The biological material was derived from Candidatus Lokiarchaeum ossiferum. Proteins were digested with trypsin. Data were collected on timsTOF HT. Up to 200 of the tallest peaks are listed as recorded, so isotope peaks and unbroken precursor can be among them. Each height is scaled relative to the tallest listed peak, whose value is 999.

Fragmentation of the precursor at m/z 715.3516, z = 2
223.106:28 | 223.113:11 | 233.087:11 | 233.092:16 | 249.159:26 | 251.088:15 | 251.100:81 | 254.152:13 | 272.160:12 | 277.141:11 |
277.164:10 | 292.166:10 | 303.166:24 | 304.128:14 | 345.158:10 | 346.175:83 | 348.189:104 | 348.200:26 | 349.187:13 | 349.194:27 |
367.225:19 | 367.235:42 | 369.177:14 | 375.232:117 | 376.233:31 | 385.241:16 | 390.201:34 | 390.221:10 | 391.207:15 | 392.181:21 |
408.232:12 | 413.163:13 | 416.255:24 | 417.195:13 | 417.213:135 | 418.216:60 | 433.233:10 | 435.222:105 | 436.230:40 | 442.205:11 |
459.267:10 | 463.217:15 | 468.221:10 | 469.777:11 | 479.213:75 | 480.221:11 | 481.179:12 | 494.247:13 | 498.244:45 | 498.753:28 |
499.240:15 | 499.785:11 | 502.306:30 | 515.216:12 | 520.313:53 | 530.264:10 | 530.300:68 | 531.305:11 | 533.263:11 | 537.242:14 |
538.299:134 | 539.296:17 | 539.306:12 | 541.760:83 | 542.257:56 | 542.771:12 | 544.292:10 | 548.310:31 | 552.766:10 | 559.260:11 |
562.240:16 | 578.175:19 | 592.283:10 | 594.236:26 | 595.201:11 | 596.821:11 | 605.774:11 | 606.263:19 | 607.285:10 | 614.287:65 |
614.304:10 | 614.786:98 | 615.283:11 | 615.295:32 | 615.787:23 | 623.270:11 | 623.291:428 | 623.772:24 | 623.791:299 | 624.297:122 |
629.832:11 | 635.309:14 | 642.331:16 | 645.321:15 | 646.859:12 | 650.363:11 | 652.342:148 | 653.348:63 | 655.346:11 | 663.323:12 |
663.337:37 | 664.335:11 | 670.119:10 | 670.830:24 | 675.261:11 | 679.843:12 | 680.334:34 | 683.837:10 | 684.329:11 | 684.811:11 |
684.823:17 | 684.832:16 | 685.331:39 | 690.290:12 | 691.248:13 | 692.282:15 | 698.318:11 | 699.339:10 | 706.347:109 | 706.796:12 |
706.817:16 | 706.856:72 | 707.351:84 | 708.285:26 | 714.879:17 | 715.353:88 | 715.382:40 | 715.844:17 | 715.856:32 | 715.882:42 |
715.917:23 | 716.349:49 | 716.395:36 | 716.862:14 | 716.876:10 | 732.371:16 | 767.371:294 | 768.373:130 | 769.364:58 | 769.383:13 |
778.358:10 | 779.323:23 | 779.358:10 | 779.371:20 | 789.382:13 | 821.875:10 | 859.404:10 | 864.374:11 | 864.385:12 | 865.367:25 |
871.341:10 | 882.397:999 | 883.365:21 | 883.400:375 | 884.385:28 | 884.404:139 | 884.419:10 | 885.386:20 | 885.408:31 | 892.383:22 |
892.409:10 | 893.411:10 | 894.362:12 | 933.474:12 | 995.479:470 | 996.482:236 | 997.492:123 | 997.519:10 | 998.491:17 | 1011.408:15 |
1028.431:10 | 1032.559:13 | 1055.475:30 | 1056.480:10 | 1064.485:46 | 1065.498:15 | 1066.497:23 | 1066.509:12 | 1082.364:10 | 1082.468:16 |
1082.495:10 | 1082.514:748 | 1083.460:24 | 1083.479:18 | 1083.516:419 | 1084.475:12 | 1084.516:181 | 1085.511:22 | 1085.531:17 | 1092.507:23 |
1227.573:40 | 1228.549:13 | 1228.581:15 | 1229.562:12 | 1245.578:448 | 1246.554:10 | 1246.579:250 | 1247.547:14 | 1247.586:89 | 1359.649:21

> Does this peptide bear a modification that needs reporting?
None to report.

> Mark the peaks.
375.232: y3 +SIR; 538.299: y4 +Y; 652.342: y5 +N; 767.371: y6 +D; 882.397: y7 +D; 995.479: y8 +L; 498.244: y8²⁺; 1082.514: y9 +S; 541.760: y9²⁺; 1245.578: y10 +Y; 623.291: y10²⁺; 348.189: b3 +ALY; 435.222: b4 +S; 548.310: b5 +L; 663.337: b6 +D; 778.358: b7 +D; 892.409: b8 +N; 1055.475: b9 +Y; 864.385: y7-H2O; 865.367: y7-NH3; 1227.573: y10-H2O; 1228.549: y10-NH3; 614.287: y10-H2O²⁺; 670.830: y11-H2O²⁺; 417.213: b4-H2O; 530.300: b5-H2O; 645.321: b6-H2O; 520.313: a5; 706.347: parent-H2O²⁺; 715.353: parent²⁺; 479.213: int YSLD; 349.194: b3 13C; 376.233: y3 13C; 418.216: b4-H2O 13C; 480.221: int YSLD 13C; 531.305: b5-H2O 13C; 539.306: y4 13C; 542.257: y9²⁺ 13C; 614.786: y10-H2O²⁺ 13C; 615.283: y10-H2O²⁺ 13C2; 623.791: y10²⁺ 13C; 624.297: y10²⁺ 13C2; 653.348: y5 13C; 664.335: b6 13C; 715.856: parent²⁺ 13C; 768.373: y6 13C; 769.383: y6 13C2; 779.358: b7 13C; 883.400: y7 13C; 884.404: y7 13C2; 885.408: y7 13C3; 893.411: b8 13C; 996.482: y8 13C; 997.492: y8 13C2; 998.491: y8 13C3; 1056.480: b9 13C; 1083.516: y9 13C; 1084.516: y9 13C2; 1085.511: y9 13C3; 1228.581: y10-H2O 13C; 1229.562: y10-NH3 13C; 1246.579: y10 13C; 1247.586: y10 13C2

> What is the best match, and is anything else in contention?
ALYSLDDNYSIR
Estimated confidence: 99%

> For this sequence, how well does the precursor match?
Calculated m/z 715.3515 implies an error of +0.1 ppm.

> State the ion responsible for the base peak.
Peak at m/z 882.397, assigned y7: the last 7 residues (DDNYSIR), charge 1+.

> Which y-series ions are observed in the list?
y3, y4, y5, y6, y7, y8, y9 and y10.